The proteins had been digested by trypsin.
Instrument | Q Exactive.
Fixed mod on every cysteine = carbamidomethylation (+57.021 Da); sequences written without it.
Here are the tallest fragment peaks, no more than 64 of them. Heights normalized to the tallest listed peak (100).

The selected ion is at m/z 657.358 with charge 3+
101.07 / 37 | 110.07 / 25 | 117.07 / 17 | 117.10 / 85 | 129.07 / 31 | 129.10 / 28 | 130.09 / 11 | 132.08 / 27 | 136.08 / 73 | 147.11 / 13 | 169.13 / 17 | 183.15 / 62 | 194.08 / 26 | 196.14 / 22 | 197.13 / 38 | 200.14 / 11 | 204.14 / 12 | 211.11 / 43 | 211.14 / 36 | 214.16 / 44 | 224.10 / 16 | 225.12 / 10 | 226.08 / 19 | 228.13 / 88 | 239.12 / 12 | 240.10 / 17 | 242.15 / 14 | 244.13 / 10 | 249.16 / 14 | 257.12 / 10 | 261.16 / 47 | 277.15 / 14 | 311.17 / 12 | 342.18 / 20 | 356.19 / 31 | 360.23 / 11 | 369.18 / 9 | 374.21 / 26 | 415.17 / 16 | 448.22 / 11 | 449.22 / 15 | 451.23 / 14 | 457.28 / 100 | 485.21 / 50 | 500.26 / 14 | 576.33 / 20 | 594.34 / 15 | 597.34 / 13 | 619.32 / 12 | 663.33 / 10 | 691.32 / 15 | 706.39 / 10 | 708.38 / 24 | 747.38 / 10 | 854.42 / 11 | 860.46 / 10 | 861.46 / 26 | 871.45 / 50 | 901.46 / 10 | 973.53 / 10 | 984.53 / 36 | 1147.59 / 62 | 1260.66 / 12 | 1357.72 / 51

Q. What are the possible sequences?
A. VQQIGSPLYLYNHPVNK
Posterior probability: 99%
Other possibilities: n/a

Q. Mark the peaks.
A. 457.28 [y4], 228.13 [b2], 136.08 [imm(Y)], 183.15 [internal-PL-CO], 1147.59 [y9], 1357.72 [y11], 871.45 [y7], 261.16 [y2], 214.16 [internal-QI-CO], 211.11 [b2-NH3], 197.13 [internal-PV], 101.07 [imm(Q)], 211.14 [internal-PL], 984.53 [y8], 356.19 [b3], 129.10 [y1-H2O], 374.21 [internal-PLY], 110.07 [imm(H)], 708.38 [y6], 169.13 [internal-PV-CO], 415.17 [internal-YNH], 594.34 [y5], 249.16 [internal-LY-CO], 242.15 [internal-QI], 277.15 [internal-LY], 147.11 [y1], 311.17 [internal-PVN], 1260.66 [y10], 854.42 [y7-NH3], 130.09 [y1-NH3], 200.14 [a2], 360.23 [y3], 244.13 [y2-NH3], 257.12 [internal-QQ]
Looks chimeric with: NQVIIQGINMGK, charge 2, m/z 657.87; its peaks: 204.14 [y2], 342.18 [b3], 449.22 [y4], 619.32 [y6], 747.38 [y7]